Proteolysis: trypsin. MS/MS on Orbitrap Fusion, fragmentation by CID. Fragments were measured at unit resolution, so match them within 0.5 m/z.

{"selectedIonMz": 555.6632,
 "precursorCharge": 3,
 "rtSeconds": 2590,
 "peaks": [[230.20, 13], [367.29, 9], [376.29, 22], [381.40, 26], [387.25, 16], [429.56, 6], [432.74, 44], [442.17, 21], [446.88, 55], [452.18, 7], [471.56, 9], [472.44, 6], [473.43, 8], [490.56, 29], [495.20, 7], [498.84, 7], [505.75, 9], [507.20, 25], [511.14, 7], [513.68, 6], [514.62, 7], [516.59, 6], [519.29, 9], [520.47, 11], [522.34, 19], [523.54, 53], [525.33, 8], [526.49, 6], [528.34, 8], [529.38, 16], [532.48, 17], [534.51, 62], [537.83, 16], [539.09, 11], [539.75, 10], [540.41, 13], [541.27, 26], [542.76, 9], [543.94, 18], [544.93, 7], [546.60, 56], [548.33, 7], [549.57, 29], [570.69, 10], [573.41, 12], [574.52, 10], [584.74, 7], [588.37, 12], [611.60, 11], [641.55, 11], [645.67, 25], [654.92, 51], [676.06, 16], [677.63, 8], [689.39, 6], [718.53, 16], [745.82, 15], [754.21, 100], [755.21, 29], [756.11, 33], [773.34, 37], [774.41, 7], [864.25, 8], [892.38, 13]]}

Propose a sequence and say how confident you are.
[+229.1629]-K[+229.1629]SSMPWNK[+229.1629]
Reliability: firm

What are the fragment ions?
376.29 is y1; 381.40 is b3^2; 387.25 is y4^2; 446.88 is b4^2; 495.20 is b5^2; 539.75 is y7^2; 588.37 is b6^2; 645.67 is b7^2; 773.34 is y4; 774.41 is y4+i; 892.38 is b4

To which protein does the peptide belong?
RNA cytosine C(5)-methyltransferase NSUN2 (NSUN2, Q08J23), residues 430 to 437.

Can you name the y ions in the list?
y1, y4 and y7.